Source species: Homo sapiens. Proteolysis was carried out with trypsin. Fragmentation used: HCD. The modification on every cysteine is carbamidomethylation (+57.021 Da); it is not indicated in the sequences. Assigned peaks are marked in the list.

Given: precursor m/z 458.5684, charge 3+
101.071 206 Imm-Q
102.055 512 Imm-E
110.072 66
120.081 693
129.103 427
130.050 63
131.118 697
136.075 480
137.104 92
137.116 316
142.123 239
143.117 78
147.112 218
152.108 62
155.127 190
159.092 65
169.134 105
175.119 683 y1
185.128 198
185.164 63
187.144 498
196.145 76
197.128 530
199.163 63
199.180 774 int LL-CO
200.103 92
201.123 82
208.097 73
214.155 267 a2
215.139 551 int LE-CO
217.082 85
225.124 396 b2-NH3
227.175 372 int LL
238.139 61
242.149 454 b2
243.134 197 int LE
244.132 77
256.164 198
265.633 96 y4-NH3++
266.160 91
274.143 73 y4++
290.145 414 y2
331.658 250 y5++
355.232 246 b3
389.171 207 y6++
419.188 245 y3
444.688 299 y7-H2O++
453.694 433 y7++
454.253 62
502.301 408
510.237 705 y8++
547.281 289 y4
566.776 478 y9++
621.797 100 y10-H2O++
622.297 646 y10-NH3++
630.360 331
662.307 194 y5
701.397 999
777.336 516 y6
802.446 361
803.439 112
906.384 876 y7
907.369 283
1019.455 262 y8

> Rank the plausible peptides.
1) LQLLEDDKEN[+0.9840]R (confidence 0.99)

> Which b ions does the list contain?
b2 and b3.